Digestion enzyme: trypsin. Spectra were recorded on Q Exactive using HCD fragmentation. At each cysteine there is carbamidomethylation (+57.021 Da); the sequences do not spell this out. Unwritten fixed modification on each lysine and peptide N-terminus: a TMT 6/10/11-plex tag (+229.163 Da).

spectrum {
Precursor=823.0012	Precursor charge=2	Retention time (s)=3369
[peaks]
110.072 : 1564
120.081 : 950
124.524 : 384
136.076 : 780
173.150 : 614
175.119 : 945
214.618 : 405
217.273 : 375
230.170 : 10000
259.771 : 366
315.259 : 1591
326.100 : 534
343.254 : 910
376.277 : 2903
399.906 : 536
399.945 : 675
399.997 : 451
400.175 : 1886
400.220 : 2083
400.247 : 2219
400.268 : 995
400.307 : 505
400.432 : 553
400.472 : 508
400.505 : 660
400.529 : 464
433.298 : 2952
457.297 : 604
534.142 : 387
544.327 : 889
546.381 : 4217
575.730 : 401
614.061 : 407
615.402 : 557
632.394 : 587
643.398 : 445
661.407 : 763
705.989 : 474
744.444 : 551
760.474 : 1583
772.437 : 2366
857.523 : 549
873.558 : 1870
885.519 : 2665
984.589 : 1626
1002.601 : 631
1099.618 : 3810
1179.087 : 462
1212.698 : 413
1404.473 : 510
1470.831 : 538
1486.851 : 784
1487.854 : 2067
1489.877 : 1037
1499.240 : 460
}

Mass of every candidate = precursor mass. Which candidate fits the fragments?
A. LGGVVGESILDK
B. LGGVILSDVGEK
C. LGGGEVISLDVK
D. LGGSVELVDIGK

Which one? D, LGGSVELVDIGK. Looking at matched b and y ions, we get 4 for A, 6 for B, 4 for C and 16 for D.

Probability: 99%
Ion assignments: intact tag (230.170) | a1+ (315.259) | b1+ (343.254) | y1+ (376.277) | y2+ (433.298) | b3+ (457.297) | b4+ (544.327) | y3+ (546.381) | a5+ (615.402) | b5+ (643.398) | y4+ (661.407) | a6+ (744.444) | y5+ (760.474) | b6+ (772.437) | a7+ (857.523) | y6+ (873.558) | b7+ (885.519) | b8+ (984.589) | y7+ (1002.601) | b9+ (1099.618) | b10+ (1212.698)